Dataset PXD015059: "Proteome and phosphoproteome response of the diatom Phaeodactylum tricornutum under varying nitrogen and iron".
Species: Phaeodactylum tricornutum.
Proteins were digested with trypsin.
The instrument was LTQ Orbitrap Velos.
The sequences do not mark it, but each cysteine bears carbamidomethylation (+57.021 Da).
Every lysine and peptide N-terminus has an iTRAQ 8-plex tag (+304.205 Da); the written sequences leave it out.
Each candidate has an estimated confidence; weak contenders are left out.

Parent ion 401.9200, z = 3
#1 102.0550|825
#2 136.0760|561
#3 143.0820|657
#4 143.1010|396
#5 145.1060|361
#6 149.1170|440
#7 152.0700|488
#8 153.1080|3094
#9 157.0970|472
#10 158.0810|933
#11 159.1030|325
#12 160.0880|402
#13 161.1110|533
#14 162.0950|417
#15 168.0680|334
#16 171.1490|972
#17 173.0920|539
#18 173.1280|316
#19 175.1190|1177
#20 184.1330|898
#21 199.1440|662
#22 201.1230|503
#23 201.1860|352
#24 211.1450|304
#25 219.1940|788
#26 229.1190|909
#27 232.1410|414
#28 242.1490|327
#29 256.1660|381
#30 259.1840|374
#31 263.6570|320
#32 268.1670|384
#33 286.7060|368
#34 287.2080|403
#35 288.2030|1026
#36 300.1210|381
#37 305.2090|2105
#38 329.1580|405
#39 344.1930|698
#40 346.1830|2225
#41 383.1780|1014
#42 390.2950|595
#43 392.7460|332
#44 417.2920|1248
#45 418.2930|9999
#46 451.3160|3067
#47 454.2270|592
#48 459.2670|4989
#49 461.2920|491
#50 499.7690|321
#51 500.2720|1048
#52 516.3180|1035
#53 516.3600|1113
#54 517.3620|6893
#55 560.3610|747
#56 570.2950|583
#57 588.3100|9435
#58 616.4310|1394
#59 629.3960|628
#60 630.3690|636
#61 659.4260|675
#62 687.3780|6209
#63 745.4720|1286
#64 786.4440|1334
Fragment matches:
  175.1190 y1 +R
  232.1410 y2 +G
  346.1830 y3 +N
  459.2670 y4 +L
  588.3100 y5 +E
  687.3780 y6 +V
  344.1930 y6++
  786.4440 y7 +V
  418.2930 b1 +I
  517.3620 b2 +V
  616.4310 b3 +V
  745.4720 b4 +E
  329.1580 y3-NH3
  570.2950 y5-H2O
  171.1490 int. VV-CO
  199.1440 int. VV
  201.1230 int. VE-CO
  229.1190 int. VE
  102.0550 imm. E
ID: IVVELNGR (very high)
Chemical formula: C46[13C]7H94N15[15N]O15; Theoretical neutral mass: 1202.7290 Da; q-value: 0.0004; Protein match: 40S ribosomal protein S15a (PHATRDRAFT_23691, B7GCP9); Precursor neutral mass: 1202.738 Da; Residues whose order the peaks leave open: none